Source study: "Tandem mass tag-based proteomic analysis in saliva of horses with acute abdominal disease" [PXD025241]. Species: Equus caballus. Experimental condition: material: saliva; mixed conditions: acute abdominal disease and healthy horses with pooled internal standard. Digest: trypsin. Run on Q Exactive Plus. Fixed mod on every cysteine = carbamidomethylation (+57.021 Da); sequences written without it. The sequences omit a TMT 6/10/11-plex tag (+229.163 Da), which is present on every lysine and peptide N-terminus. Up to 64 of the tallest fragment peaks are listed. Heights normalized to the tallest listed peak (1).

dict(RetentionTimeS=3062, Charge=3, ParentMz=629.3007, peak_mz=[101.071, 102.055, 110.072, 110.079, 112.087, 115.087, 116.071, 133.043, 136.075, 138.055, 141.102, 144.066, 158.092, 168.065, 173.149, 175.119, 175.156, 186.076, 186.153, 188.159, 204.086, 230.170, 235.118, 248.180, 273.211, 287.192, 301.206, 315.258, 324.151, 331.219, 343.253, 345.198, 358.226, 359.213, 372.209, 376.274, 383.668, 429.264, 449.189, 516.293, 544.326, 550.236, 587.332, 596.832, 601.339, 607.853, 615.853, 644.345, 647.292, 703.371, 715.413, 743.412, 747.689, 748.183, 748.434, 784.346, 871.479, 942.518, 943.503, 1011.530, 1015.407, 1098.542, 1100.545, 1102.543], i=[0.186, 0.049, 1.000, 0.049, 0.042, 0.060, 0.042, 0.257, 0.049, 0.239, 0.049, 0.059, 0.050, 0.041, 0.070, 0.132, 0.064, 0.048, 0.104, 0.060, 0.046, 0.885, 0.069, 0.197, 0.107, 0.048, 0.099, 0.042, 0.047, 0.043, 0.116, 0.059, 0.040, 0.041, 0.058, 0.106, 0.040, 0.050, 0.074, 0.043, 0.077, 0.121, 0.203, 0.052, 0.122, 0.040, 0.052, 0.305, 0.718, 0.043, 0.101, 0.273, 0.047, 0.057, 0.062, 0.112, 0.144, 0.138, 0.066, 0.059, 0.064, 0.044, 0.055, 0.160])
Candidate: IEDGVQACHPTGCGR [high]
Mods: only the fixed ones | Chemical formula: C73[13C]4H125N24[15N]O26S2 | Error: +1.5 ppm | Explained intensity: 67% | Cleavages seen: 11 of 14 | Species: Equus caballus | Stretches of unproven order: E2-D3, G12-G14
Peak assignments:
Q immonium	101.071
E immonium	102.055
H immonium	110.072
R-NH3 immonium	112.087
C(cam) immonium	133.043
y1-NH3+	158.092
y1+	175.119
tag ion	230.170
internal-HP	235.118
a1+	315.258
y6++	324.151
b1+	343.253
y7-H2O++	383.668
y4+	449.189
y5+	550.236
b3+	587.332
b4+	644.345
y6+	647.292
a5+	715.413
b5+	743.412
y7+	784.346
b6+	871.479
b7+	942.518
y9+	1015.407
b8+	1102.543